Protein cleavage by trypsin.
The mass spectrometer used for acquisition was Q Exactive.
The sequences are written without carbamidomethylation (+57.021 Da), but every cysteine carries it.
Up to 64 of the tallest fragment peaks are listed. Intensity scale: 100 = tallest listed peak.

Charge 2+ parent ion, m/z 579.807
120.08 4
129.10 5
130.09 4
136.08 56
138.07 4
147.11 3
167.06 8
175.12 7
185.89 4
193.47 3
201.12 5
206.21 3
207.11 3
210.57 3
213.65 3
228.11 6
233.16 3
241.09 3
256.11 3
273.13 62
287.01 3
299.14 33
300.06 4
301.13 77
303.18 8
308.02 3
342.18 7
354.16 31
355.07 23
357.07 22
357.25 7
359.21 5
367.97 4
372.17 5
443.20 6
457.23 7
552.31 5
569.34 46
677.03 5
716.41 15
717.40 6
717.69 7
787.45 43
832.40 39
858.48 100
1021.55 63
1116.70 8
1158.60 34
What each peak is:
120.08	imm. F
136.08	imm. Y
175.12	y1
273.13	a2
301.13	b2
342.18	y3-NH3
354.16	b3-H2O
359.21	y3
372.17	b3
443.20	b4
552.31	y5-NH3
569.34	y5
716.41	y6
787.45	y7
858.48	y8
1021.55	y9
1158.60	precursor
Suggested sequence: HYAAFPLPSR - firm, 99%
Bond coverage: 7 of 9 | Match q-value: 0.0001 | Neutral mass: 1157.599 Da